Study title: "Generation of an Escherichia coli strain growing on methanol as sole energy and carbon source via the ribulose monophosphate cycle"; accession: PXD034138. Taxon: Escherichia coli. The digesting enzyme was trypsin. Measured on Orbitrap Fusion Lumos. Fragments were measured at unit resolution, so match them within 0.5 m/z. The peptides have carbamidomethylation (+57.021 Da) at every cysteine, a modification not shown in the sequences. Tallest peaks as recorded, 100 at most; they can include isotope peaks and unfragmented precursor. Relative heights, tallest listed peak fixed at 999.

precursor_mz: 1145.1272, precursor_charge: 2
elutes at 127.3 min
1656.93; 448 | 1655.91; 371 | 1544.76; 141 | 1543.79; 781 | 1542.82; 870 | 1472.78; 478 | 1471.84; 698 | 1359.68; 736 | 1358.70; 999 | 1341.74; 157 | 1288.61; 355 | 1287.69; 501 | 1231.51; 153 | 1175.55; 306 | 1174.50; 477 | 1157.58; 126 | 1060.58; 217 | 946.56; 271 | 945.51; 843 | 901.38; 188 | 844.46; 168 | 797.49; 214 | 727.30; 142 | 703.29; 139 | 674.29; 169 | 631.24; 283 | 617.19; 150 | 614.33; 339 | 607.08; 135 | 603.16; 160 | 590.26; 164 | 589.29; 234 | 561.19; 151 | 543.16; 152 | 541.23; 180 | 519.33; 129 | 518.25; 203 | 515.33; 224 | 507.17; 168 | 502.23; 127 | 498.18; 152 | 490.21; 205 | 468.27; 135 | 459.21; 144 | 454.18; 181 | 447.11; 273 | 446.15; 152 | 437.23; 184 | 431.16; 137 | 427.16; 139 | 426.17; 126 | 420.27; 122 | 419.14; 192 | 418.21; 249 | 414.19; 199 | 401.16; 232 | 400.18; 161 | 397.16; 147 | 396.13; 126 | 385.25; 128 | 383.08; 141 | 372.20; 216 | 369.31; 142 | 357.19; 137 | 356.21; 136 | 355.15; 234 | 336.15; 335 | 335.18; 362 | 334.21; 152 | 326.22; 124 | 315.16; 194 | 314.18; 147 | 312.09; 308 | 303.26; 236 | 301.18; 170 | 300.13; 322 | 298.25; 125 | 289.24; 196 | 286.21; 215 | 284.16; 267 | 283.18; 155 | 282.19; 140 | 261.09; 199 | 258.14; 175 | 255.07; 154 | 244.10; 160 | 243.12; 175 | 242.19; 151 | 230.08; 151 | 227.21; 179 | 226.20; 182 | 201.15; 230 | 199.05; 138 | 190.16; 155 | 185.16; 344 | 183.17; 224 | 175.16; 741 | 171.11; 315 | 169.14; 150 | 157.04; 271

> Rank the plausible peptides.
- VAENGYIAIALNDTTEVVIKR (confidence 99%)

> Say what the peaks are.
{"175.16": "y1", "303.26": "y2", "515.33": "y4", "614.33": "y5", "844.46": "y7", "945.51": "y8", "1060.58": "y9", "1174.50": "y10", "1287.69": "y11", "1358.70": "y12", "1471.84": "y13", "1542.82": "y14", "1655.91": "y15", "171.11": "b2", "300.13": "b3", "414.19": "b4", "157.04": "y1-H2O", "1157.58": "y10-NH3", "282.19": "b3-H2O", "396.13": "b4-H2O", "397.16": "b4-NH3", "454.18": "b5-NH3", "617.19": "b6-NH3", "946.56": "y8 isotope", "1175.55": "y10 isotope", "1288.61": "y11 isotope", "1359.68": "y12 isotope", "1472.78": "y13 isotope", "1543.79": "y14 isotope", "1656.93": "y15 isotope"}

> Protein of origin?
Sec translocon accessory complex subunit YajC (yajC, P0ADZ9), residues 75 to 95.